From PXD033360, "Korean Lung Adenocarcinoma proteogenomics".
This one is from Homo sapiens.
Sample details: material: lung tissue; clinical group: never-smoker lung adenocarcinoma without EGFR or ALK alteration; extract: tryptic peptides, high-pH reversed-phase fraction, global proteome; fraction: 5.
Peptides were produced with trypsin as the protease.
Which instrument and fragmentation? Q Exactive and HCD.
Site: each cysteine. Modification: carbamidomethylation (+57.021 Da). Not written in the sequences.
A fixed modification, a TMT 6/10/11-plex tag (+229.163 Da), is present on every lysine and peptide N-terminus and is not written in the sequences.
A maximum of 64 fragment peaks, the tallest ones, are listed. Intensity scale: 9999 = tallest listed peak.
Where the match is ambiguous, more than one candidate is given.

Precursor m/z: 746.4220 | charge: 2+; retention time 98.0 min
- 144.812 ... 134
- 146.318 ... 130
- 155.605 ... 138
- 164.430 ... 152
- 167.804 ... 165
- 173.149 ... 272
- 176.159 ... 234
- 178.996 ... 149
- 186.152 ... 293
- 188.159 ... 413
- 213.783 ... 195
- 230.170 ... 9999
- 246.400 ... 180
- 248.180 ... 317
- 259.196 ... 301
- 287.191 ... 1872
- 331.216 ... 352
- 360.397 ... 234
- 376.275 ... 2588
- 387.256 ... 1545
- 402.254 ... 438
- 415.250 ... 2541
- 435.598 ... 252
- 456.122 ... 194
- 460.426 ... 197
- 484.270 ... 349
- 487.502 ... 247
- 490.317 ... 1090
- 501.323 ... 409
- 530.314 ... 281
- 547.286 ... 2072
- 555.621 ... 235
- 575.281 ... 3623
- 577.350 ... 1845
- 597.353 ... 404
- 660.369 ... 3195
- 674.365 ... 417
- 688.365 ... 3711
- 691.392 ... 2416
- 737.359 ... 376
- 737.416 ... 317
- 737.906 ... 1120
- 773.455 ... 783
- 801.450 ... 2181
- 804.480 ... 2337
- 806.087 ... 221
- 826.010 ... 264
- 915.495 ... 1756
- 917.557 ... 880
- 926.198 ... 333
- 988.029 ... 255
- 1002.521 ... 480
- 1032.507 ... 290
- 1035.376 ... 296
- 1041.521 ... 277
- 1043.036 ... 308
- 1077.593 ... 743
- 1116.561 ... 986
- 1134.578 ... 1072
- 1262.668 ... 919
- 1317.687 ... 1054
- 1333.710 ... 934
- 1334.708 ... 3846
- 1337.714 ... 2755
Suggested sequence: GQCIINSNK (99%)
Modified residues: only the fixed ones
Elemental formula: C57[13C]8H112N16[15N]2O19S
Calculated monoisotopic mass: 1490.8281 Da
Mass error: +0.9 ppm
Explained intensity: 71%
Protein: Afamin (AFM, P43652)
Position in protein: 311-319
Species: Homo sapiens
Peak annotations: 230.17: intact tag; 259.20: a_1; 287.19: b_1; 376.28: y_1; 387.26: a_2; 415.25: b_2; 490.32: y_2; 547.29: a_3; 575.28: b_3; 577.35: y_3; 660.37: a_4; 674.37: y_4-NH3; 688.37: b_4; 691.39: y_4; 737.42: prec-H2O++; 737.91: prec-NH3++; 773.46: a_5; 801.45: b_5; 804.48: y_5; 915.50: b_6; 917.56: y_6; 1002.52: b_7; 1077.59: y_7; 1116.56: b_8